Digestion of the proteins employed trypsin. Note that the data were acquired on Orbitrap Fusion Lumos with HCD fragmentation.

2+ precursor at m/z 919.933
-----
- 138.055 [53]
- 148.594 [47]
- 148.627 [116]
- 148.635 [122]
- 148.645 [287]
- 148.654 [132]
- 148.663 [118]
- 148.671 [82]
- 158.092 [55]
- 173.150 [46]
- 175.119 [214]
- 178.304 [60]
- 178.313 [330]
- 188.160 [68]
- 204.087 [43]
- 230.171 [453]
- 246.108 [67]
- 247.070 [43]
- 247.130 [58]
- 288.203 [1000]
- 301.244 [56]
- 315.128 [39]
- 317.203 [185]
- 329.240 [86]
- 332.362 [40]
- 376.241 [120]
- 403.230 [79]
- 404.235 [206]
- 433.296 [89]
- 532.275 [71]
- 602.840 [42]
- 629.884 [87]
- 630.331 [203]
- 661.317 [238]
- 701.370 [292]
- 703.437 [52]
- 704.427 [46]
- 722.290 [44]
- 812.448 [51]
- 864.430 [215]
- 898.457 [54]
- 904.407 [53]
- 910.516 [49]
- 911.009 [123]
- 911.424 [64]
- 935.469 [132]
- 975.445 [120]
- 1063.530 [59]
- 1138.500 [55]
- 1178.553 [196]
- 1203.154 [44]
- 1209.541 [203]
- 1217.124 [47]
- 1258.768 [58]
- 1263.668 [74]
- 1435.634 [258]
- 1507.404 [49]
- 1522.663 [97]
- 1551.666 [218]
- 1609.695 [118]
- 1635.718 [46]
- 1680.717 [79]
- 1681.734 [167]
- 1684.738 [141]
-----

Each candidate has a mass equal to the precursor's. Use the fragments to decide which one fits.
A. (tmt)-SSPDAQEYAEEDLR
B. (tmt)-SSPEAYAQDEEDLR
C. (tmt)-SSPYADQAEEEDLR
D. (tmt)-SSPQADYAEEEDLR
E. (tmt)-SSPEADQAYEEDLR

The peptide is (tmt)-SSPEAYAQDEEDLR (B). The matched b and y ions number 11 for A, 20 for B, 11 for C, 11 for D and 15 for E.

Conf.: high
Peak labels:
| m/z | ion |
|---|---|
| 288.20 | y2 |
| 230.17 | tag ion |
| 701.37 | b5 |
| 1435.63 | y12 |
| 661.32 | y5 |
| 1551.67 | b12 |
| 864.43 | b6 |
| 175.12 | y1 |
| 404.24 | b2 |
| 630.33 | b4 |
| 1209.54 | y10 |
| 1178.55 | b9 |
| 317.20 | b1 |
| 935.47 | b7 |
| 975.45 | y8 |
| 376.24 | a2 |
| 1522.66 | y13 |
| 403.23 | y3 |
| 532.28 | y4 |
| 911.42 | parent-17^2 |
| 1063.53 | b8 |
| 1138.50 | y9 |
| 158.09 | y1-17 |
| 904.41 | y7 |
| 315.13 | int. AQD |